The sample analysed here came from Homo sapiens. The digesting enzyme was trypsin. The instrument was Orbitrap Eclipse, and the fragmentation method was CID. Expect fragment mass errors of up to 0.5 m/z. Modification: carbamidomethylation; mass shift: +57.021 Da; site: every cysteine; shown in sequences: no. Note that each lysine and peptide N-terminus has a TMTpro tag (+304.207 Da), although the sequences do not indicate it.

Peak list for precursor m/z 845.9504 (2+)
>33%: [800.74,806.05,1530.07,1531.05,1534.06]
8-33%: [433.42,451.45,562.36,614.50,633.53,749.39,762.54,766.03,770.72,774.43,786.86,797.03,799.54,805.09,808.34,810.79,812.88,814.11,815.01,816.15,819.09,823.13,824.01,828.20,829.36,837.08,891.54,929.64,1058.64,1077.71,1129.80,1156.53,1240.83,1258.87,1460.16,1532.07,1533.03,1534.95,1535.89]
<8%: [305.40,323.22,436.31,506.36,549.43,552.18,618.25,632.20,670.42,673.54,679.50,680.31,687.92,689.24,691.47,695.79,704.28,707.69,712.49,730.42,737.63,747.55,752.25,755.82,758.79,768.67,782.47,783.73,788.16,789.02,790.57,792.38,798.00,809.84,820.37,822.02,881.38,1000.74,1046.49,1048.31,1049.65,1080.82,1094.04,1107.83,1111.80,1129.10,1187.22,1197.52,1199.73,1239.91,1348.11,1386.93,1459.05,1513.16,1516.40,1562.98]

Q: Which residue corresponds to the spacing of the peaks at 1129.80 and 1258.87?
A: The separation is 129.07, consistent with glutamate (E) at residue mass 129.04.

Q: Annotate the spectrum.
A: 451.45 is y1, 614.50 is y2, 800.74 is y3, 929.64 is y4, 1058.64 is y5, 1129.80 is y6, 1258.87 is y7, 433.42 is b1, 562.36 is b2, 633.53 is b3, 762.54 is b4, 891.54 is b5, 1077.71 is b6, 1111.80 is y6-18, 1049.65 is a6, 1240.83 is b7 or y7-18, 837.08 is prec-18(2+)

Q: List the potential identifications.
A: QEAEEWYK
Reliability: 0.99

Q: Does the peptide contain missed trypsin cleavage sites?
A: It has none.

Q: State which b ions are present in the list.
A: b1, b2, b3, b4, b5 and b6.

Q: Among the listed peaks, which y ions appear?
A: y1, y2, y3, y4, y5, y6 and y7.